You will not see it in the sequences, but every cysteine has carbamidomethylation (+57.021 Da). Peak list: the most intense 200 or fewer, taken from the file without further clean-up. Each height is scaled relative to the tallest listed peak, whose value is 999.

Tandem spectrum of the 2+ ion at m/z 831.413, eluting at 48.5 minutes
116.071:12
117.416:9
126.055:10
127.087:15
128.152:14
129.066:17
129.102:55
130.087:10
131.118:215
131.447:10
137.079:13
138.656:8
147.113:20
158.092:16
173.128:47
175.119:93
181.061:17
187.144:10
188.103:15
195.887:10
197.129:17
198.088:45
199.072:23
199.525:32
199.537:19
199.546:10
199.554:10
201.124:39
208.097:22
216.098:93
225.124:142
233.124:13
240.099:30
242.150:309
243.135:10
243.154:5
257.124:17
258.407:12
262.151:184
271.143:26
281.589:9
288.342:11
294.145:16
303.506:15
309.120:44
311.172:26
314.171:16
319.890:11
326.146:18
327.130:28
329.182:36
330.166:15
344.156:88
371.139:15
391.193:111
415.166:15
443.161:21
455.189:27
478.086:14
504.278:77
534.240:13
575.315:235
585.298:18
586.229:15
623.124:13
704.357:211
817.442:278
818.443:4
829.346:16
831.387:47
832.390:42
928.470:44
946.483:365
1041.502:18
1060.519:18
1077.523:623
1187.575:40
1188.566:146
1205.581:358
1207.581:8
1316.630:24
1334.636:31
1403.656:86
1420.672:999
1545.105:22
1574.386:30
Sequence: IQSQQMELEALESR 99%
Mods: none
Formula: C68H116N20O26S
Calculated monoisotopic mass: 1660.8090 Da
Share of listed intensity explained: 79%
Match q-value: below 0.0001
Order not shown by the fragments: I1-Q2
Assignments:
1420.67 y12
1077.52 y9
946.48 y8
1205.58 y10
242.15 b2
817.44 y7
575.32 y5
704.36 y6
262.15 y2
1188.57 y10-NH3
225.12 b2-NH3
391.19 y3
175.12 y1
216.10 internal-QS
344.16 internal-QSQ
1403.66 y12-NH3
504.28 y4
198.09 internal-QS-H2O
928.47 y8-H2O
1187.58 y10-H2O
329.18 b3
311.17 b3-H2O
326.15 internal-QSQ-H2O
585.30 b5
257.12 internal-QQ
314.17 internal-LEA
158.09 y1-NH3
330.17 internal-LES
188.10 internal-QS-CO
243.14 internal-EL
243.15 b2 M+1
818.44 y7 M+1

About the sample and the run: Derived from Schistosoma mansoni. The sample: material: esophageal fragment; time: adult, 45 days after mouse infection. The peptides result from digestion with trypsin.